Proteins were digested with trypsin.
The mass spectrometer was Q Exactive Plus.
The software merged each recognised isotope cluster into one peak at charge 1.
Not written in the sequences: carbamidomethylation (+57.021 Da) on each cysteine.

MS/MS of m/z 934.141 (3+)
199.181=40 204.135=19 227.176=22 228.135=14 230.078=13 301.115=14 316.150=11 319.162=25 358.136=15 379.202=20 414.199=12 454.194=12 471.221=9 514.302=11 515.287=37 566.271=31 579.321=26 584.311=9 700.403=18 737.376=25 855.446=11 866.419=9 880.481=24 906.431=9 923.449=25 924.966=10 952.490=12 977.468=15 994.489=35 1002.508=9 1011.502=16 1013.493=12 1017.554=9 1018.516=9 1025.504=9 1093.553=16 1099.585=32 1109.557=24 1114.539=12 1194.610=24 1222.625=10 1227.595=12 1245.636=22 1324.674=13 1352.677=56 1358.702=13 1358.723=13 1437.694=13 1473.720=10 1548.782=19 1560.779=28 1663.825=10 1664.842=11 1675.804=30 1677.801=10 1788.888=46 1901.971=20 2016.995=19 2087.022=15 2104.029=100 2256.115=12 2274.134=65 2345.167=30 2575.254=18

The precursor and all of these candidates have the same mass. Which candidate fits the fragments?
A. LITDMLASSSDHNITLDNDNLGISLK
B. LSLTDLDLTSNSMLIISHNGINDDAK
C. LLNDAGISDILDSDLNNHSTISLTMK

Select C (LLNDAGISDILDSDLNNHSTISLTMK).

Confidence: secure
What each peak is: 379.202: y3 | 579.321: y5 | 880.481: y8 | 1017.554: y9 | 1245.636: y11 | 1358.702: y12 | 1473.720: y13 | 737.376: y13 2+ | 1560.779: y14 | 1675.804: y15 | 1788.888: y16 | 1901.971: y17 | 2016.995: y18 | 2104.029: y19 | 2274.134: y21 | 2345.167: y22 | 227.176: b2 | 584.311: b6 | 2087.022: y19-NH3 | 2256.115: y21-H2O | 1222.625: b12-H2O | 199.181: a2 | 228.135: int(LN) | 230.078: int(ND) | 301.115: int(NDA) | 316.150: int(ISD) | 358.136: int(NDAG) | 414.199: int(LNDA)